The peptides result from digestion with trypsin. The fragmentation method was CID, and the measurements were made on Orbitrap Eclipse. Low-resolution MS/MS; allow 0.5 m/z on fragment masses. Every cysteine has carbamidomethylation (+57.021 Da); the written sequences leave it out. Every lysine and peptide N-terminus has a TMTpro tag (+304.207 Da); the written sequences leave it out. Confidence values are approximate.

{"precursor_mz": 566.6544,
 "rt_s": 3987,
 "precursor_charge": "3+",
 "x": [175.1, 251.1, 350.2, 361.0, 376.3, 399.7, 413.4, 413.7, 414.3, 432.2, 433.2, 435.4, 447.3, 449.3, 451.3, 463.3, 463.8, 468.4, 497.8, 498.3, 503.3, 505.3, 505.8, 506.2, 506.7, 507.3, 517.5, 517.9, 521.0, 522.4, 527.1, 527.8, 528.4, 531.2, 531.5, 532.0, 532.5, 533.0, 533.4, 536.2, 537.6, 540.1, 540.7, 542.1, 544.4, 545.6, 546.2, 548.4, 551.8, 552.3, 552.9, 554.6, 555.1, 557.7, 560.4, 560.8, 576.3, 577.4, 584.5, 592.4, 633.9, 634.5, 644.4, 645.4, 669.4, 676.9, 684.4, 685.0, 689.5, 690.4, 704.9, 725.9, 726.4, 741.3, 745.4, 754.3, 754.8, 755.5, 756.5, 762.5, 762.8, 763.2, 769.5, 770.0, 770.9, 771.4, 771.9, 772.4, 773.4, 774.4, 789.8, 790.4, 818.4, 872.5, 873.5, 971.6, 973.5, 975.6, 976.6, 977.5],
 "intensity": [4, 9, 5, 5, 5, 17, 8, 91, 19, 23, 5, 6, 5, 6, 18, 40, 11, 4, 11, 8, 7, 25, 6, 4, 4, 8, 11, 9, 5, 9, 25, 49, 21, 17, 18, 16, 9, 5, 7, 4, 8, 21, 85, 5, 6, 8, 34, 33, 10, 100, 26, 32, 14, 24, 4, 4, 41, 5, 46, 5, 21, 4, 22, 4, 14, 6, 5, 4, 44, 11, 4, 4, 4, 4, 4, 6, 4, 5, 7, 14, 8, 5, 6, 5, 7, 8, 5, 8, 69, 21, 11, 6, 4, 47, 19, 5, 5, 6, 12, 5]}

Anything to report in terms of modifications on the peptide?
No modifications to list.

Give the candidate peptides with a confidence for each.
AAELHVELVAADR, very strong

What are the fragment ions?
{"b(5)++": 413.7, "y(7)": 773.4, "b(7)++": 527.8, "y(8)": 872.5, "b(8)++": 584.5, "b(4)": 689.5, "b(3)": 576.3, "b(6)++": 463.3, "a(3)": 548.4, "y(10)-H2O++": 552.9, "y(9)++": 505.3, "y(4)": 432.2, "y(6)": 644.4, "b(9)++": 633.9, "y(7) iso1": 774.4, "y(8) iso1": 873.5, "y(5)": 531.2, "b(12)++": 762.5, "b(10)++": 669.4, "b(4) iso1": 690.4, "y(4) iso1": 433.2, "b(3) iso1": 577.4, "b(1)": 376.3, "b(2)": 447.3, "y(6) iso1": 645.4, "b(11)++": 704.9, "y(1)": 175.1}

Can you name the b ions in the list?
b1, b2, b3, b4, b5, b6, b7, b8, b9, b10, b11 and b12.

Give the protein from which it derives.
ATP synthase epsilon chain (atpC, A0A291QFD2), residues 2 to 14.

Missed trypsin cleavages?
No missed sites.

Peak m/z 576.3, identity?
m/z 576.3 is identified as b(3), representing the first 3 residues (AAE), charge 1+.